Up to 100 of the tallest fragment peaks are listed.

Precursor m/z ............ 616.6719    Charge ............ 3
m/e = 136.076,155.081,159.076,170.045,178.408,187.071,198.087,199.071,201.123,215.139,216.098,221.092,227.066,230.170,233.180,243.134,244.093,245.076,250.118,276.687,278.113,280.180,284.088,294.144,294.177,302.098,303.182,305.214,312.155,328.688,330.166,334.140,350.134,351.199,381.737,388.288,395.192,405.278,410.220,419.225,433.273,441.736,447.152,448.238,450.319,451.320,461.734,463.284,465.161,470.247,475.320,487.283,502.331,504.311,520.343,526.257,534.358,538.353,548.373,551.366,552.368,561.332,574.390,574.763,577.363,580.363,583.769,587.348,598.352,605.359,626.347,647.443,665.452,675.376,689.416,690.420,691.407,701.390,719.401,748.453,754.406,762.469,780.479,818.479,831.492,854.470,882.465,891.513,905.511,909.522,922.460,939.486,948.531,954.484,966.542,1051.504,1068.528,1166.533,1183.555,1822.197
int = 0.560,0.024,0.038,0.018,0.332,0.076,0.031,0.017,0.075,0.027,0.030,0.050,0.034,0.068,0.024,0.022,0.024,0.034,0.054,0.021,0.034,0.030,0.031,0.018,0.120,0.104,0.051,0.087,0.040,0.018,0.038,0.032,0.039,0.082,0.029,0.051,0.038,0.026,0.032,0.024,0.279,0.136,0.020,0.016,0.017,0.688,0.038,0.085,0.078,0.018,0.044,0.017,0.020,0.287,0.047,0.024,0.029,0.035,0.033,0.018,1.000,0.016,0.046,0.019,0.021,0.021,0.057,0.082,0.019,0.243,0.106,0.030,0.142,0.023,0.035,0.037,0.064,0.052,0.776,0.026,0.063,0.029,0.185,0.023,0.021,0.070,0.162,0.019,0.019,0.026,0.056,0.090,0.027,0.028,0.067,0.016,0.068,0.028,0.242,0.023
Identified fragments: {"Imm-Y": 136.076, "internal-GE-CO": 159.076, "internal-GE": 187.071, "internal-TN-H2O": 198.087, "internal-LT": 215.139, "internal-TN": 216.098, "internal-YG": 221.092, "internal-ED-H2O": 227.066, "internal-ED": 245.076, "internal-NY-CO": 250.118, "y2++": 276.687, "internal-NY": 278.113, "internal-GED-H2O": 284.088, "internal-GED": 302.098, "cleaved tag": 305.214, "internal-DLT-H2O": 312.155, "internal-DLT": 330.166, "internal-YGE": 350.134, "y4-H2O++": 381.737, "a1": 405.278, "b1": 433.273, "y1": 451.320, "internal-YGED": 465.161, "b2-NH3": 487.283, "b2": 504.311, "y2-H2O": 534.358, "y2": 552.368, "a3": 577.363, "b3-H2O": 587.348, "b3": 605.359, "y3-H2O": 647.443, "y3": 665.452, "a4": 691.407, "b4-H2O": 701.390, "b4": 719.401, "y4-H2O": 762.469, "y4": 780.479, "a5": 854.470, "b5": 882.465, "y5-H2O": 891.513, "y5": 909.522, "b6-NH3": 922.460, "b6": 939.486, "y6-H2O": 948.531, "y6": 966.542, "b7-NH3": 1051.504, "b7": 1068.528, "b8-NH3": 1166.533, "b8": 1183.555}
Call: (tmtpro)-QATNYGEDLTK(tmtpro) 0.99
Elemental formula: C68[13C]14H132N16[15N]4O27
Monoisotopic mass: 1846.9922 Da
Precursor error: +0.9 ppm
From protein: Reticulocalbin-1 (RCN1, Q15293)
Specificity: one end was not made by the enzyme
Stretches of unproven order: none

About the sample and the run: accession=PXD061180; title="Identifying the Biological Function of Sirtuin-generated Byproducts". Sampled organism(s): Homo sapiens. Recorded for this sample: strain: HCT116; material: cell lysate; extract: soluble fraction after 48-58 °C heat gradient; multiplexed treatments: water control, O-acetyl-ADP-ribose, ADP-ribose, nicotinamide, NAD, AMP (1 mM each). Proteolytic enzyme: trypsin. Instrument = Orbitrap Fusion Lumos; fragmentation = HCD.